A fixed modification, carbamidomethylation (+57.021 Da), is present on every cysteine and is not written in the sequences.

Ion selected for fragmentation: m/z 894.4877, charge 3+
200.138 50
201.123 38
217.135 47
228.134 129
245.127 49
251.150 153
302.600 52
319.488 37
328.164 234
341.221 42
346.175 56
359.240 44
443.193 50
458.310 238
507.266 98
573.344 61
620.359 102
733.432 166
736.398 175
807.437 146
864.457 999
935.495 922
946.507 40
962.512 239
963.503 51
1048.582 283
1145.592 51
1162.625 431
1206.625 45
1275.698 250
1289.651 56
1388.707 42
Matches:
1. LHQQLINDPFTVLNLAGAYDVIAR, probability 0.99
Theoretical neutral mass: 2680.4337 Da
Bond coverage: 16 of 23
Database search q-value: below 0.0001
Protein: 30S ribosomal protein S9 (rpsI, A0ACD4B938)
Matched peaks:
| m/z | ion |
|---|---|
| 359.24 | y3 |
| 458.31 | y4 |
| 573.34 | y5 |
| 736.40 | y6 |
| 807.44 | y7 |
| 864.46 | y8 |
| 935.50 | y9 |
| 1048.58 | y10 |
| 1162.63 | y11 |
| 1275.70 | y12 |
| 251.15 | b2 |
| 507.27 | b4 |
| 620.36 | b5 |
| 733.43 | b6 |
| 962.51 | b8 |
| 1206.63 | b10 |
| 1145.59 | y11-17 |
| 1289.65 | b11-18 |
| 1388.71 | b12-18 |
| 200.14 | internal IN-28 |
| 201.12 | internal TV |
| 217.14 | internal PF-28 |
| 228.13 | internal IN |
| 245.13 | internal PF |
| 328.16 | internal PFT-18 |
| 341.22 | internal LIN |
| 346.18 | internal PFT |

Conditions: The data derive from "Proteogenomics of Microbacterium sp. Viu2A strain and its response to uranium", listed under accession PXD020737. Sample organism: Microbacterium sp. The protease here was trypsin. For these measurements the instrument was Q Exactive HF.